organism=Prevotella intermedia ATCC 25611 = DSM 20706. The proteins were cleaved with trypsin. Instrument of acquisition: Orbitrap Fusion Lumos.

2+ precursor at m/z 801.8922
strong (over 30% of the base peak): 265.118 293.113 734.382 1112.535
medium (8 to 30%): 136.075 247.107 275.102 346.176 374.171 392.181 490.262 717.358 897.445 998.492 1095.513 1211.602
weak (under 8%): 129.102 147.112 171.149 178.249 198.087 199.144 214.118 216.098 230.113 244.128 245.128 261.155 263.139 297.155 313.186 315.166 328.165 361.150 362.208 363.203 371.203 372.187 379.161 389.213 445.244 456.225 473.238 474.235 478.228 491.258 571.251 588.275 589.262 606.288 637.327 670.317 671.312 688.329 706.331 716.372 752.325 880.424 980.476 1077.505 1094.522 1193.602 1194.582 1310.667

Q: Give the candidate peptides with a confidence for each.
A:
  EYVVNTYPFTQNK: 99%

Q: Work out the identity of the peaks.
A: y_1-H2O (129.102) | imm Y (136.075) | y_1 (147.112) | int. VV-CO (171.149) | int. NT-H2O (198.087) | int. VV (199.144) | int. VN (214.118) | int. NT (216.098) | int. TQ (230.113) | y_2-NH3 (244.128) | int. PF (245.128) | y_2 (261.155) | int. YV (263.139) | a_2 (265.118) | b_2-H2O (275.102) | b_2 (293.113) | int. VNT-H2O (297.155) | int. VVN (313.186) | int. VNT (315.166) | int. PFT-H2O (328.165) | int. PFT (346.176) | int. NTY-H2O (361.150) | int. YVV (362.208) | y_3-H2O (371.203) | y_3-NH3 (372.187) | b_3-H2O (374.171) | int. NTY (379.161) | y_3 (389.213) | b_3 (392.181) | b_4-H2O (473.238) | int. PFTQ (474.235) | int. VNTY (478.228) | y_4 (490.262) | int. PFTQN (588.275) | y_5 (637.327) | b_6-H2O (688.329) | y_6-H2O (716.372) | y_6-NH3 (717.358) | y_6 (734.382) | y_7-NH3 (880.424) | y_7 (897.445) | y_8-H2O (980.476) | y_8 (998.492) | y_9-H2O (1094.522) | b_9-H2O (1095.513) | y_9 (1112.535) | y_10-H2O (1193.602) | y_10-NH3 (1194.582) | y_10 (1211.602) | y_11 (1310.667)